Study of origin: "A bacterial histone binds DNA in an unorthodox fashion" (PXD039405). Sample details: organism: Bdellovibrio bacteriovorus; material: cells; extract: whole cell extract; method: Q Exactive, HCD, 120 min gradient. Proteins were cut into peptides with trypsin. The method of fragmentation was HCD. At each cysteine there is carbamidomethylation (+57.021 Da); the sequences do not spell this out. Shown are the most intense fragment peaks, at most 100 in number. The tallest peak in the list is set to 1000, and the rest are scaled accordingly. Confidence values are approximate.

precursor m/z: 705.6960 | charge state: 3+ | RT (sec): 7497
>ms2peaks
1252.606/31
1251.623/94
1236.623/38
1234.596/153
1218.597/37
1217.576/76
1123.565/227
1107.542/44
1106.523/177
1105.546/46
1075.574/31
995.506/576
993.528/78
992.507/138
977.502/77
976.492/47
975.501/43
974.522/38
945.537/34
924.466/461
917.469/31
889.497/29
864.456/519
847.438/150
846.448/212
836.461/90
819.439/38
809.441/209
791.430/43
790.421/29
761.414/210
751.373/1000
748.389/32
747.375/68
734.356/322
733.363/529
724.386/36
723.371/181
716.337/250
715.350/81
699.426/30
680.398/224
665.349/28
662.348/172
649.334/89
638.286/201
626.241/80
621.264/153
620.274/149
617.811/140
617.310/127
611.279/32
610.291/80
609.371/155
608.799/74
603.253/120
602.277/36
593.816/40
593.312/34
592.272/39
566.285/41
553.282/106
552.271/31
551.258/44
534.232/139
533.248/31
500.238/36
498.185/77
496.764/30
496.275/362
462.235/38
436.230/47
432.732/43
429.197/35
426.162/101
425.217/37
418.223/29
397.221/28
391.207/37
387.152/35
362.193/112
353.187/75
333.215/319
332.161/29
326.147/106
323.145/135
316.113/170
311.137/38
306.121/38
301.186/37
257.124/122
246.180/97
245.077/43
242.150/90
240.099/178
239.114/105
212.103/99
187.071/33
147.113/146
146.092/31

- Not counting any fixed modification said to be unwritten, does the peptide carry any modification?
  None to report.

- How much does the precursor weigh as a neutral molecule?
  It is 2114.066 Da, since (m/z − 1.00728) × 3 gives that value.

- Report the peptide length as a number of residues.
  It contains 19 residues.

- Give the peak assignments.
  147.11 y1 +K, 246.18 y2 +V, 333.22 y3 +S, 496.28 y4 +Y, 680.40 y6 +AL, 809.44 y7 +E, 924.47 y8 +D, 995.51 y9 +A, 1123.57 y10 +Q, 1251.62 y11 +Q, 323.15 b3 +QGH, 436.23 b4 +I, 551.26 b5 +D, 638.29 b6 +S, 751.37 b7 +L, 864.46 b8 +I, 432.73 b8++, 992.51 b9 +Q, 496.76 b9++, 791.43 y7-H2O, 977.50 y9-H2O, 1105.55 y10-H2O, 553.28 y10-H2O++, 1234.60 y11-NH3, 617.31 y11-H2O++, 306.12 b3-NH3, 418.22 b4-H2O, 533.25 b5-H2O, 534.23 b5-NH3, 620.27 b6-H2O, 621.26 b6-NH3, 311.14 b6-NH3++, 733.36 b7-H2O, 846.45 b8-H2O, 847.44 b8-NH3, 552.27 b10-NH3++, 610.29 a6, 836.46 a8, 187.07 internal-AD, 242.15 internal-IQ, 245.08 internal-DE, 257.12 internal-QQ, 316.11 internal-ADE, 387.15 internal-ADEA, 429.20 internal-DEAL, 617.81 y11-H2O++ M+1

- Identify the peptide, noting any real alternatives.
  QGHIDSLIQQADEALYSVK
Estimated probability: 0.99

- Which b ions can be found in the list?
  b3, b4, b5, b6, b7, b8 and b9.

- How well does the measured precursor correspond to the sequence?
  Calculated m/z 705.6954 implies an error of +0.8 ppm.

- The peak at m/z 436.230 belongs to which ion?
  Assignment for m/z 436.230: b4, i.e. the first 4 residues (QGHI), charge 1+.

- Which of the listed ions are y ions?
  y1, y2, y3, y4, y6, y7, y8, y9, y10 and y11.